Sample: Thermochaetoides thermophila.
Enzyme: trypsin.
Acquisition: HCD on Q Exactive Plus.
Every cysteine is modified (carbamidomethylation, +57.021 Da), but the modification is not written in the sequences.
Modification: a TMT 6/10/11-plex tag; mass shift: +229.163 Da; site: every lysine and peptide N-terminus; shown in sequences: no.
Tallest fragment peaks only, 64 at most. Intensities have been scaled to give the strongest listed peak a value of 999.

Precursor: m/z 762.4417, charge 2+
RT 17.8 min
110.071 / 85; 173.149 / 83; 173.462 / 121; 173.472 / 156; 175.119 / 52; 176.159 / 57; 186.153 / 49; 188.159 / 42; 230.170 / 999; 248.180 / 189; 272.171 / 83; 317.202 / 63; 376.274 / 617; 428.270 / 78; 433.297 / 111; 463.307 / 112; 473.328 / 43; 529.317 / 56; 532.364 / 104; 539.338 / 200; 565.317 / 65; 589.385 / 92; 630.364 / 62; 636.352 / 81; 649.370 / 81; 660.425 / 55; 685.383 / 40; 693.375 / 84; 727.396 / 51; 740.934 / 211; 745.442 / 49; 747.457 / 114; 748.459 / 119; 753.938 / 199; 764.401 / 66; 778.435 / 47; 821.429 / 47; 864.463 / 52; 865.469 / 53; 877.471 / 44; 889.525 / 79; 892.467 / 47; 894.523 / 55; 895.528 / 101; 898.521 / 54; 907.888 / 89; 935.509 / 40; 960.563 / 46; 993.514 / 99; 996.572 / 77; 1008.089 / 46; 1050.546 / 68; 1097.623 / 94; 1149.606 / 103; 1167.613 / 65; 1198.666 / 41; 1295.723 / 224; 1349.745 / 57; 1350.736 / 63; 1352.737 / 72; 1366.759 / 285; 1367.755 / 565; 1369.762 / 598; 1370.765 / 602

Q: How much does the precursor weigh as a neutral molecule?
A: 1522.869 Da, from (m/z − 1.00728) × 2.

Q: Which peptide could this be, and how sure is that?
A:
1. PTTTFSAGGVK (99%)

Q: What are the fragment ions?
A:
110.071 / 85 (?); 173.149 / 83 (?); 173.462 / 121 (?); 173.472 / 156 (?); 175.119 / 52 (?); 176.159 / 57 (?); 186.153 / 49 (?); 188.159 / 42 (?); 230.170 / 999 (intact tag); 248.180 / 189 (?); 272.171 / 83 (?); 317.202 / 63 (?); 376.274 / 617 (y1+); 428.270 / 78 (b2+); 433.297 / 111 (?); 463.307 / 112 (?); 473.328 / 43 (?); 529.317 / 56 (b3+); 532.364 / 104 (y3+); 539.338 / 200 (?); 565.317 / 65 (?); 589.385 / 92 (y4+); 630.364 / 62 (b4+); 636.352 / 81 (?); 649.370 / 81 (?); 660.425 / 55 (y5+); 685.383 / 40 (?); 693.375 / 84 (?); 727.396 / 51 (?); 740.934 / 211 (?); 745.442 / 49 (?); 747.457 / 114 (y6+); 748.459 / 119 (?); 753.938 / 199 (p-NH3++); 764.401 / 66 (?); 778.435 / 47 (?); 821.429 / 47 (?); 864.463 / 52 (b6+); 865.469 / 53 (b6+ 13C); 877.471 / 44 (?); 889.525 / 79 (?); 892.467 / 47 (?); 894.523 / 55 (y7+); 895.528 / 101 (?); 898.521 / 54 (?); 907.888 / 89 (?); 935.509 / 40 (b7+); 960.563 / 46 (?); 993.514 / 99 (?); 996.572 / 77 (?); 1008.089 / 46 (?); 1050.546 / 68 (?); 1097.623 / 94 (?); 1149.606 / 103 (?); 1167.613 / 65 (?); 1198.666 / 41 (?); 1295.723 / 224 (?); 1349.745 / 57 (?); 1350.736 / 63 (?); 1352.737 / 72 (?); 1366.759 / 285 (?); 1367.755 / 565 (?); 1369.762 / 598 (?); 1370.765 / 602 (?)

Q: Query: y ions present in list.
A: y1, y3, y4, y5, y6 and y7.

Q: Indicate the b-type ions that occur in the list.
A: b2, b3, b4, b6 and b7.

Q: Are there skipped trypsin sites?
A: No site was missed.